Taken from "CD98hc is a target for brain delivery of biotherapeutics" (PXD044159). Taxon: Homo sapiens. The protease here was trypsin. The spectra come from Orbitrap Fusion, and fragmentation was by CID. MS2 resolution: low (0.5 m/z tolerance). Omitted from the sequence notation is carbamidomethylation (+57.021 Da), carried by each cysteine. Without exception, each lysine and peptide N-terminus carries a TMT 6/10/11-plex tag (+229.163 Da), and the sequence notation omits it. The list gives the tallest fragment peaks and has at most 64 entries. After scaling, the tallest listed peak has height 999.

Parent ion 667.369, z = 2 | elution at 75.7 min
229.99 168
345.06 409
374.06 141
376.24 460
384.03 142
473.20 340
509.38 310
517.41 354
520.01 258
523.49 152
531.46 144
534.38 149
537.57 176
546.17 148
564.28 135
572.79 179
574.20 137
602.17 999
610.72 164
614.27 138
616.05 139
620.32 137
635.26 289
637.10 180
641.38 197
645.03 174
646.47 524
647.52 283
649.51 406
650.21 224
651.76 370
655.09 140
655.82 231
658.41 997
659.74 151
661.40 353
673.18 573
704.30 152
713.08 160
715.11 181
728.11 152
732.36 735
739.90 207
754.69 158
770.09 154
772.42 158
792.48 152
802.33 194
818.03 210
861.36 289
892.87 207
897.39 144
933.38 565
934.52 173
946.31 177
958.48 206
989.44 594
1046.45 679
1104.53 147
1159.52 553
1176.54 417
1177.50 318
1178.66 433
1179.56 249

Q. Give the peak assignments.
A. b3 at 602.17 | parent-H2O++ at 658.41 | y6 at 732.36 | b7 at 1046.45 | y8 at 989.44 | b4 at 673.18 | b6 at 933.38 | b8 at 1159.52 | b1 at 345.06 | y5 at 661.40 | b2 at 473.20 | y7 at 861.36 | b6 isotope at 934.52 | a3 at 574.20 | y4 at 564.28

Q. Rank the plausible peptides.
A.
1. DQEAPYLLR 99%

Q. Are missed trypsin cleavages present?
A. No site was missed.

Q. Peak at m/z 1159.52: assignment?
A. The ion observed at m/z 1159.52 is b8. It represents the first 8 residues (DQEAPYLL), charge 1+.

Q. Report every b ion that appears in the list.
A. b1, b2, b3, b4, b6, b7 and b8.